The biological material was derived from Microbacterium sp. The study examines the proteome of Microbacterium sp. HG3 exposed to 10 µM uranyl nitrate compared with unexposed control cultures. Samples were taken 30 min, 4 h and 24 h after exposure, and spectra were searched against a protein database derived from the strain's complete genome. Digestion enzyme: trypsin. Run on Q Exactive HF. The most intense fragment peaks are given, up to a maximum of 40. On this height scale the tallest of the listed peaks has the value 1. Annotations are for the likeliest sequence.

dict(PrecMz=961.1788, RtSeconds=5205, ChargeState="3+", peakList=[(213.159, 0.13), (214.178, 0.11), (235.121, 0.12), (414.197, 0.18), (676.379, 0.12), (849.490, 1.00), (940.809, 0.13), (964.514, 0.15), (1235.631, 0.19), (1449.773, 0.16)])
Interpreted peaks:
* 849.490 = y7
* 964.514 = y8 +D
* 1235.631 = y11 +GDV
* 1449.773 = y13 +TI
* 414.197 = b5
* 213.159 = int(LV)
Proposed sequence: STGPAPVALGTHPFVTIGDVDPHDLVLR [0.60] / something unlisted [0.40]
Neutral mass: 2880.515 Da